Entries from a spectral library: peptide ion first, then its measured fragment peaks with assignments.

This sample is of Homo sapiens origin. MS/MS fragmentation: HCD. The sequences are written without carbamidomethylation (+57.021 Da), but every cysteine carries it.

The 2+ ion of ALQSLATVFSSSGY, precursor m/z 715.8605
<peaks>
  119.049, 0.08
  120.081, 0.52 <imm(F)>
  129.102, 0.07
  136.076, 0.69 <imm(Y)>
  157.061, 0.08 <int(SS-H2O)>
  157.133, 0.28 <a2>
  165.054, 0.39
  173.128, 0.14 <int(SL-CO)>
  175.071, 0.08 <int(SS)>
  182.081, 1.00 <y1>
  183.112, 0.07 <int(SL-H2O)>
  185.128, 0.19 <b2>
  193.097, 0.37
  198.087, 0.17 <int(QS-H2O)>
  199.071, 0.07
  201.123, 0.17 <int(SL)>
  207.112, 0.08 <int(FS-CO)>
  214.082, 0.13
  216.097, 0.10 <int(QS)>
  217.098, 0.10 <int(FS-H2O)>
  219.149, 0.07
  226.082, 0.08
  235.107, 0.15 <int(FS)>
  237.123, 0.11
  239.102, 0.67 <y2>
  242.149, 0.13 <int(LQ)>
  244.093, 0.10
  254.149, 0.42 <int(SLA-H2O)>
  272.160, 0.21 <int(SLA)>
  280.128, 0.07
  294.144, 0.08
  301.113, 0.13
  304.129, 0.10
  308.124, 0.09 <y3-H2O>
  311.171, 0.16 <int(LQS-H2O)>
  313.187, 0.16 <b3>
  325.187, 0.18
  326.135, 0.24 <y3>
  329.182, 0.07 <int(LQS)>
  337.187, 0.14
  343.195, 0.07
  355.197, 0.15
  367.233, 0.19
  377.144, 0.09
  381.250, 0.07
  382.209, 0.18 <b4-H2O>
  383.188, 0.09 <b4-NH3>
  391.159, 0.12
  395.156, 0.14 <y4-H2O>
  400.218, 0.12 <b4>
  408.221, 0.09
  413.166, 0.13 <y4>
  430.171, 0.07
  436.259, 0.15
  438.271, 0.09
  454.273, 0.08
  495.293, 0.11 <b5-H2O>
  500.199, 0.12 <y5>
  507.293, 0.07
  513.307, 0.07 <b5>
  564.315, 0.07
  647.266, 0.18 <y6>
  667.374, 0.12 <b7-H2O>
  766.443, 0.12 <b8-H2O>
</peaks>
Match confidence: 0.99

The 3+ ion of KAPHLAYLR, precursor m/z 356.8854
<peaks>
  110.073, 0.30 <imm(H)>
  115.089, 0.02
  116.073, 0.02
  129.104, 0.18
  136.078, 0.09 <imm(Y)>
  141.105, 0.03 <int(AP-CO)>
  155.120, 0.08
  156.117, 0.02
  157.136, 0.03 <int(LA-CO)>
  158.095, 0.04 <y1-NH3>
  159.094, 0.07
  166.063, 0.06
  169.099, 0.02 <int(AP)>
  169.136, 0.02
  170.063, 0.11
  171.153, 0.01
  175.121, 0.29 <y1>
  176.122, 0.01
  183.116, 0.06 <b2-NH3>
  185.131, 0.03 <int(LA)>
  185.167, 0.03
  195.121, 0.08
  197.132, 0.04
  207.128, 0.17 <int(PH-CO)>
  213.188, 0.03
  221.143, 0.02
  223.158, 0.06 <int(HL-CO)>
  235.123, 0.33 <int(PH)>
  245.072, 0.03
  249.162, 0.03 <int(YL-CO)>
  249.187, 0.02
  251.154, 0.09 <int(HL)>
  254.156, 0.02
  271.180, 0.08 <y2-NH3>
  277.160, 0.02 <int(YL)>
  278.164, 0.03
  286.013, 0.03
  287.011, 0.01
  288.150, 0.03
  288.207, 0.08 <y2>
  296.201, 0.04
  303.218, 0.03
  306.160, 0.11 <int(APH)>
  315.113, 0.02
  340.266, 0.02
  348.198, 0.03 <int(LAY)>
  350.184, 0.01
  350.477, 0.02
  359.031, 0.02
  362.202, 0.02
  386.732, 0.11 <y6 2+>
  389.236, 0.06
  417.230, 0.30 <b4-NH3>
  432.224, 0.02
  434.257, 0.24 <b4>
  451.274, 0.44 <y3>
  522.311, 1.00 <y4>
  532.631, 0.02
  549.334, 0.03
  560.323, 0.06
  635.397, 0.54 <y5>
  668.053, 0.02
  772.453, 0.13 <y6>
  848.285, 0.02
</peaks>
Match confidence: 0.99

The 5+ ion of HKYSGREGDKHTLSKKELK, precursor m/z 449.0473
<peaks>
  101.071, 0.07
  110.071, 0.78 <imm(H)>
  129.102, 1.00 <y1-H2O>
  130.086, 0.12 <y1-NH3>
  136.075, 0.19 <imm(Y)>
  137.116, 0.34
  147.113, 0.14 <y1>
  165.054, 0.06
  181.139, 0.04
  182.081, 0.11
  187.144, 0.06
  216.135, 0.05 <int(SK)>
  231.123, 0.08
  239.113, 0.04 <int(HT)>
  248.150, 0.07 <b2-H2O>
  250.656, 0.04 <y4-NH3 2+>
  253.634, 0.07
  260.197, 0.13 <y2>
  266.161, 0.10 <b2>
  276.636, 0.14
  355.885, 0.05
  358.215, 0.07
  361.026, 0.11
  361.887, 0.10 <y9 3+>
  363.023, 0.22
  371.229, 0.06 <y3-H2O>
  398.913, 0.09
  404.586, 0.10 <y10 3+>
  426.542, 0.13
  433.083, 0.06
  437.245, 0.05
  441.842, 0.05
  442.042, 0.10
  442.240, 0.15
  442.441, 0.04
  442.583, 0.14
  442.927, 0.08 <y11 3+>
  443.255, 0.05
  443.593, 0.05
  445.443, 0.19 <precursor-H2O 5+>
  445.645, 0.34 <precursor-NH3 5+>
  445.844, 0.23 <precursor-NH3 5+ isotope>
  446.045, 0.09 <precursor-NH3 5+ 2nd isotope>
  446.244, 0.06 <precursor-NH3 5+ 3rd isotope>
  459.996, 0.04
  473.801, 0.08 <y8 2+>
  492.259, 0.04
  506.730, 0.09 <b9-H2O 2+>
  513.789, 0.24
  515.737, 0.37 <b9 2+>
  517.337, 0.06 <y4>
  522.536, 0.06
  524.531, 0.05
  524.779, 0.06
  529.032, 0.04
  533.322, 0.12 <y9-H2O 2+>
  542.329, 0.09 <y9 2+>
  570.778, 0.05 <b10-H2O 2+>
  579.785, 0.07 <b10 2+>
  605.335, 0.05
  608.344, 0.07
  732.461, 0.04 <y6>
  765.316, 0.16
  893.408, 0.11
</peaks>
Match confidence: 0.99

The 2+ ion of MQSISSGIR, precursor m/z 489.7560
<peaks>
  110.072, 0.01
  117.037, 0.01
  120.081, 0.01
  129.103, 0.06
  130.087, 0.03
  136.076, 0.02
  143.118, 0.03
  147.114, 0.05
  149.075, 0.19
  158.093, 0.02 <y1-NH3>
  167.082, 0.05
  173.129, 0.03 <int(SI-CO)>
  175.120, 0.11 <y1>
  178.050, 0.02
  195.077, 0.02
  198.088, 0.02
  201.124, 0.03 <int(SI)>
  214.101, 0.03
  215.086, 0.02
  226.054, 0.03
  232.113, 0.01 <a2>
  242.096, 0.03 <b2-H2O>
  243.081, 0.16 <b2-NH3>
  260.108, 0.17 <b2>
  260.197, 0.04
  266.151, 0.01
  288.204, 0.02 <y2>
  312.101, 0.04
  317.184, 0.03
  328.199, 0.02 <y3-NH3>
  329.129, 0.08 <b3-H2O>
  345.179, 0.02 <int(ISSG)>
  345.226, 0.04 <y3>
  347.140, 0.05 <b3>
  400.987, 0.03
  406.225, 0.03
  415.233, 0.09 <y4-NH3>
  418.997, 0.03
  432.261, 0.08 <y4>
  449.659, 0.03
  459.667, 0.02
  502.265, 0.03 <y5-NH3>
  514.301, 0.01
  519.291, 0.37 <y5>
  619.331, 0.03
  632.375, 0.19 <y6>
  689.395, 0.01
  700.299, 0.03
  701.399, 0.09 <y7-H2O>
  718.404, 0.02
  719.408, 1.00 <y7>
  812.434, 0.02
  829.449, 0.04 <y8-H2O>
  830.440, 0.13 <y8-NH3>
  847.466, 0.07 <y8>
</peaks>
Match confidence: 0.99

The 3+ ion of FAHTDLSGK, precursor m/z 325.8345
<peaks>
  101.108, 0.01 <imm(K)>
  103.055, 0.08
  110.072, 0.18 <imm(H)>
  115.087, 0.03
  120.081, 1.00 <imm(F)>
  129.102, 0.20 <y1-H2O>
  130.086, 0.11 <y1-NH3>
  136.076, 0.02
  136.087, 0.02
  141.102, 0.01
  143.082, 0.01
  146.087, 0.01 <y3 2+>
  147.059, 0.01
  147.113, 0.14 <y1>
  164.082, 0.01
  166.061, 0.04
  175.119, 0.02
  181.108, 0.07 <int(AH-CO)>
  183.113, 0.01 <int(LS-H2O)>
  186.124, 0.04 <y2-H2O>
  187.108, 0.02 <y2-NH3>
  191.118, 0.01 <a2>
  192.077, 0.06
  193.559, 0.03
  197.128, 0.02
  201.123, 0.02 <int(LS)>
  204.134, 0.14 <y2>
  209.103, 0.21 <int(AH)>
  217.082, 0.01 <int(TD)>
  239.114, 0.01 <int(HT)>
  273.156, 0.01 <y3-H2O>
  286.627, 0.03 <b5 2+>
  291.166, 0.20 <y3>
  298.141, 0.05
  310.150, 0.02 <int(AHT)>
  316.168, 0.03
  320.167, 0.01
  329.171, 0.02
  336.131, 0.02 <int(HTD-H2O)>
  338.161, 0.01 <b3-H2O>
  354.140, 0.05 <int(HTD)>
  356.171, 0.05 <b3>
  370.190, 0.09 <y7-H2O 2+>
  379.195, 0.09 <y7 2+>
  386.240, 0.01 <y4-H2O>
  397.197, 0.02
  404.250, 0.07 <y4>
  405.709, 0.10 <y8-H2O 2+>
  407.167, 0.02
  407.193, 0.01
  408.196, 0.02
  414.714, 0.08 <y8 2+>
  421.256, 0.01
  425.178, 0.05 <int(AHTD)>
  457.222, 0.01 <b4>
  475.289, 0.01
  508.288, 0.06
  519.277, 0.04 <y5>
  554.235, 0.03 <b5-H2O>
  572.246, 0.07 <b5>
  579.327, 0.02
  602.314, 0.02 <y6-H2O>
  620.325, 0.13 <y6>
  664.306, 0.01
</peaks>
Match confidence: 0.99